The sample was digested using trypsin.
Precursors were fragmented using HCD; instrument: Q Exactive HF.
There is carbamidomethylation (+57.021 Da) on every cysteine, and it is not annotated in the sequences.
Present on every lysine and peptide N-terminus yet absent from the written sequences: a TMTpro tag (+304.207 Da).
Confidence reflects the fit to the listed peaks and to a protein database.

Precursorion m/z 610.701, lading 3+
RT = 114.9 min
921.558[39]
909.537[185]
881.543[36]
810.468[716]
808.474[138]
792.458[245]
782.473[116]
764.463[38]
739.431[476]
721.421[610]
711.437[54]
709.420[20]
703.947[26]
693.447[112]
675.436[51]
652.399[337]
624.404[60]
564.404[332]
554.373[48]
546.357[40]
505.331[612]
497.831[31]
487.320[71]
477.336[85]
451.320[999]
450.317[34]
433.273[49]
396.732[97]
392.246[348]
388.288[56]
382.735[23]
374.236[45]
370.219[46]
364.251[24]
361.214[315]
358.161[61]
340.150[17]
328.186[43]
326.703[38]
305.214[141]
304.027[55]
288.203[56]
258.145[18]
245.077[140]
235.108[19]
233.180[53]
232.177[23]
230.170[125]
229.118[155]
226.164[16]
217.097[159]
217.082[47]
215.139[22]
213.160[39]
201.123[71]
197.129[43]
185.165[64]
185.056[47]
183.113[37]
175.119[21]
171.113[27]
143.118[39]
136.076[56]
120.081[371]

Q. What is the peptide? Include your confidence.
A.
1. SIFSAVLDELK	99%

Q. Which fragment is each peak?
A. {"120.081": "Imm-F", "143.118": "internal-AV-CO", "171.113": "internal-AV", "185.165": "internal-VL-CO", "201.123": "internal-LD-CO", "213.160": "internal-VL", "217.082": "internal-DE-CO", "217.097": "internal-FS-H2O", "226.164": "y1++", "229.118": "internal-LD", "235.108": "internal-FS", "245.077": "internal-DE", "258.145": "internal-SAV", "305.214": "intact tag", "328.186": "internal-VLD", "340.150": "internal-LDE-H2O", "358.161": "internal-LDE", "364.251": "a1", "392.246": "b1", "451.320": "y1", "477.336": "a2", "487.320": "b2-H2O", "505.331": "b2", "564.404": "y2", "624.404": "a3", "652.399": "b3", "675.436": "y3-H2O", "693.447": "y3", "711.437": "a4", "721.421": "b4-H2O", "739.431": "b4", "782.473": "a5", "792.458": "b5-H2O", "808.474": "y4", "810.468": "b5", "881.543": "a6", "909.537": "b6", "921.558": "y5"}

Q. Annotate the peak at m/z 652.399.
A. Assignment for m/z 652.399: b3, i.e. the first 3 residues (SIF), charge 1+.

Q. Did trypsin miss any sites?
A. Missed cleavages: none.

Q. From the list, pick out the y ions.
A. y1, y2, y3, y4 and y5.